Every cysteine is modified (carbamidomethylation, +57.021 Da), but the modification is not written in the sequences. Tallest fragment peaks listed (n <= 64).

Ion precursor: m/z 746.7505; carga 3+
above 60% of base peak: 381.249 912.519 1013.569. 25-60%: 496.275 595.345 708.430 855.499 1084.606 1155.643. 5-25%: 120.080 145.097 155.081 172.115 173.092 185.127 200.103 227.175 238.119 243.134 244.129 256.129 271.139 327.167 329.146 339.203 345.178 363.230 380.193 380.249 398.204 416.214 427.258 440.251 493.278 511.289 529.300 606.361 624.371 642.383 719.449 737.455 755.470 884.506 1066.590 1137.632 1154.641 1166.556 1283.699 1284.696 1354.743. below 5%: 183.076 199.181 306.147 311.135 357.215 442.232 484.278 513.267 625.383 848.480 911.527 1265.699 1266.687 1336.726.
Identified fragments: 381.249 y3 | 912.519 y8 | 1013.569 y9 | 595.345 y5 | 1084.606 y10 | 708.430 y6 | 1155.643 y11 | 496.275 y4 | 855.499 y7 | 529.300 b6 | 256.129 b3-H2O | 642.383 b7 | 120.080 immonium F | 416.214 b5 | 185.127 y1 | 511.289 b6-H2O | 200.103 internal AQ | 327.167 b4-H2O | 1066.590 b11-NH3 | 243.134 internal LE | 624.371 b7-H2O | 173.092 b2 | 398.204 b5-H2O | 244.129 internal TAA | 884.506 b9 | 329.146 internal EAQ | 345.178 b4 | 1283.699 y12 | 1284.696 y12 M+1 | 145.097 a2 | 755.470 b8 | 227.175 internal LL | 1354.743 y13 | 155.081 b2-H2O | 1154.641 b12 | 271.139 internal AQA | 427.258 internal LLEA | 737.455 b8-H2O | 442.232 internal LEAQ | 1336.726 y13-H2O | 311.135 internal EAQ-H2O | 199.181 internal LL-CO | 306.147 internal TGF | 357.215 internal TAAL | 1265.699 y12-H2O
Matches:
* ATTAALLLEAQAATGFLVDPVR[Label:13C(6)15N(4)], probability 0.99
Formula: C94[13C]6H166N22[15N]4O31
Monoisotopic mass: 2237.2295 Da
Precursor error: +0.1 ppm
Organism: Homo sapiens
Observed mass: 2237.230 Da
Stretches of unproven order: A1-T2, T3-A4, P20-V21

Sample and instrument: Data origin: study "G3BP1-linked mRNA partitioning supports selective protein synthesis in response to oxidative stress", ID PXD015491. Organism: Homo sapiens. Experimental condition: strain: PC-3; material: cells; extract: streptavidin pull-down of APEX-biotinylated proteins; silac mix: light empty-vector APEX control and heavy APEX-G3BP1. Protease for the digest: trypsin. MS instrument: Orbitrap Fusion Lumos | fragmentation: HCD.